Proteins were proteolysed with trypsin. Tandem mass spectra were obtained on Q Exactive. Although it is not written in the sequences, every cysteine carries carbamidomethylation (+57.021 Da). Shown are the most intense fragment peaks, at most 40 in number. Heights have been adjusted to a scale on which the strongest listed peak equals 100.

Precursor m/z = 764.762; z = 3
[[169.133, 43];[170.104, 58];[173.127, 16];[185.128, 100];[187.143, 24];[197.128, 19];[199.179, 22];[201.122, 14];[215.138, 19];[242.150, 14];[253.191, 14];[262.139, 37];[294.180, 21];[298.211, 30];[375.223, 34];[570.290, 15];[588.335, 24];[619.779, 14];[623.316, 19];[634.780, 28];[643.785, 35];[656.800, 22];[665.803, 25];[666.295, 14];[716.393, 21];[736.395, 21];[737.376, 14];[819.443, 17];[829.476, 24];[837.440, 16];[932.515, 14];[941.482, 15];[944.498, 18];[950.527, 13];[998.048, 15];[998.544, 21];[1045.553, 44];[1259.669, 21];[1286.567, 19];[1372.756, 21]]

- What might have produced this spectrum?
  LAILDEHKLTITDIQNVIDK (0.99)

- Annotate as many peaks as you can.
  y2 at 262.139, y3 at 375.223, y5 at 588.335, y6 at 716.393, y7 at 829.476, y8 at 944.498, y9 at 1045.553, y11 at 1259.669, y12 at 1372.756, y16^2 at 941.482, y17^2 at 998.048, b2 at 185.128, b3 at 298.211, b17-H2O^2 at 950.527, internal-LT-CO at 187.143, internal-LT-H2O at 197.128, internal-LT at 215.138, internal-IQ at 242.150, y17^2 isotope at 998.544

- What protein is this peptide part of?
  phosphoserine phosphatase (thrH, A0A0K2GIK2), residues 50 to 69.

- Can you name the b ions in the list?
  b2 and b3.

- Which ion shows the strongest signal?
  Peak m/z 185.128 -> b2: the first 2 residues (LA), charge 1+.

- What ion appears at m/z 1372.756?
  The peak at m/z 1372.756 belongs to y12, i.e. the last 12 residues (LTITDIQNVIDK), charge 1+.